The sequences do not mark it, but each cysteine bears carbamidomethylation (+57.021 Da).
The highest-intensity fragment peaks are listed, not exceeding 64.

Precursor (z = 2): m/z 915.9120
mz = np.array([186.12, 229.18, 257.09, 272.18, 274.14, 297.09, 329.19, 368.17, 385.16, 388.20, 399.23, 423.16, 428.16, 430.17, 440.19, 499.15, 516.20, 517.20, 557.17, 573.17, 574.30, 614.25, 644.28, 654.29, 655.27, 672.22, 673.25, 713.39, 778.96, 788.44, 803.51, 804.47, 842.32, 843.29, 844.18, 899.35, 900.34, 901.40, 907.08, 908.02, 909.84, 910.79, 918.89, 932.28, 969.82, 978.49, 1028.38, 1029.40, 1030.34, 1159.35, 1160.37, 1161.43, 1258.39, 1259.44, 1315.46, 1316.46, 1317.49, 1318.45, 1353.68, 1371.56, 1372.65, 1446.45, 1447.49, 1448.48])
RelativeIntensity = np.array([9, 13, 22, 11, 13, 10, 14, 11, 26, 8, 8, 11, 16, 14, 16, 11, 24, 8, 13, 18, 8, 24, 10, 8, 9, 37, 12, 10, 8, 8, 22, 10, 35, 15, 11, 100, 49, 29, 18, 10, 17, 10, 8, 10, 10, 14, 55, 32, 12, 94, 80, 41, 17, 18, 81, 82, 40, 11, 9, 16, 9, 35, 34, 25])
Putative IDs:
1. AGGAQMGVMQ[Deamidated]GPMGPMGPR [confident]
PTMs: deamidation on Q10 | Molecular formula: C74H123N23O23S4 | Calculated monoisotopic mass: 1829.8045 Da | Precursor error: +2.7 ppm | Bonds covered: 14 of 18 | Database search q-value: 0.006 | Measured neutral mass: 1829.809 Da | Residues the ladder does not order: A1-G3, P12-M13, P18-R19
Identified fragments: y9 = 899.35; y11 = 1159.35; y13 isotope = 1316.46; y13 = 1315.46; y11 isotope = 1160.37; y10 = 1028.38; y9 isotope = 900.34; b8 = 672.22; y14 = 1446.45; y8 = 842.32; y14 isotope = 1447.49; y10 isotope = 1029.40; b5 = 385.16; b6 = 516.20; y6 = 614.25; b4 = 257.09; b7 = 573.17; precursor-H2O²⁺ = 907.08; y12 = 1258.39; b15 = 1371.56; y8 isotope = 843.29; y3 = 329.19; y5 = 557.17; b8 isotope = 673.25; y2 = 272.18; b5-NH3 = 368.17; b6-NH3 = 499.15; b10 = 932.28; a8 = 644.28; b15 isotope = 1372.65; b3 = 186.12; b8-NH3 = 655.27; b6 isotope = 517.20; b8-H2O = 654.29; b7 isotope = 574.30

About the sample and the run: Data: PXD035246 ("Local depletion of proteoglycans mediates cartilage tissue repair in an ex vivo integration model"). The origin of the sample is Sus scrofa domesticus. Experimental condition: material: articular cartilage explant; medium: SILAC DMEM with 10% dialyzed FBS, heavy arginine and lysine. Protease: trypsin. Mass spectrometer Orbitrap Fusion Lumos, fragmentation HCD. Low-resolution MS/MS; allow 0.5 m/z on fragment masses.